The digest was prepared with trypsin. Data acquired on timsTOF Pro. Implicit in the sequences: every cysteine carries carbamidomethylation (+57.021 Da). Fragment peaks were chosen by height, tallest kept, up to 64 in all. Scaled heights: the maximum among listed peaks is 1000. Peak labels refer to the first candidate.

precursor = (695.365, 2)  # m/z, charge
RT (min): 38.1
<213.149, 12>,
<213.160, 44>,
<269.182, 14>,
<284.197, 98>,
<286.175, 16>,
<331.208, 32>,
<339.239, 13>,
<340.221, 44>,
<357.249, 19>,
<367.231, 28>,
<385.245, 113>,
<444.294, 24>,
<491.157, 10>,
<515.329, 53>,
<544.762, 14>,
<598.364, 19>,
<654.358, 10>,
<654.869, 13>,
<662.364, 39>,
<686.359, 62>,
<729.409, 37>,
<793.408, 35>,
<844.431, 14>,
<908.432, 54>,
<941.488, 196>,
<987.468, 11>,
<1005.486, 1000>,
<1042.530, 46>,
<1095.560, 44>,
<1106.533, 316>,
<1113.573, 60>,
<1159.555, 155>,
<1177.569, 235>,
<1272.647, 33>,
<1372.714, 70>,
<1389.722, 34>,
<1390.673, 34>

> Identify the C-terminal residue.
Arginine (R).

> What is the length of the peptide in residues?
Length: 13 residues.

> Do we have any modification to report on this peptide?
Yes, the peptide carries oxidation on M8.

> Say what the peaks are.
331.208 -> y3, 444.294 -> y4, 515.329 -> y5, 662.364 -> y6, 793.408 -> y7, 908.432 -> y8, 1005.486 -> y9, 1106.533 -> y10, 1177.569 -> y11, 213.160 -> b2, 284.197 -> b3, 385.245 -> b4, 598.364 -> y6-64, 729.409 -> y7-64, 844.431 -> y8-64, 941.488 -> y9-64, 987.468 -> y9-18, 1042.530 -> y10-64, 544.762 -> y10-18^2, 1113.573 -> y11-64, 1159.555 -> y11-18, 1272.647 -> y12-18, 367.231 -> b4-18, 357.249 -> a4, 686.359 -> parent-18^2, 1389.722 -> parent, 286.175 -> internal-IAT

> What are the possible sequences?
VIATPDMM(+15.99)ALVGR, probability 95%

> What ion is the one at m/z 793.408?
m/z 793.408 = y7; the last 7 residues (MMALVGR), charge 1+.

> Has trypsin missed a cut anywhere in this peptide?
No site was missed.

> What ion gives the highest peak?
It is y9 at m/z 1005.486: the last 9 residues (PDMMALVGR), charge 1+.

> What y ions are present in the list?
y3, y4, y5, y6, y7, y8, y9, y10 and y11.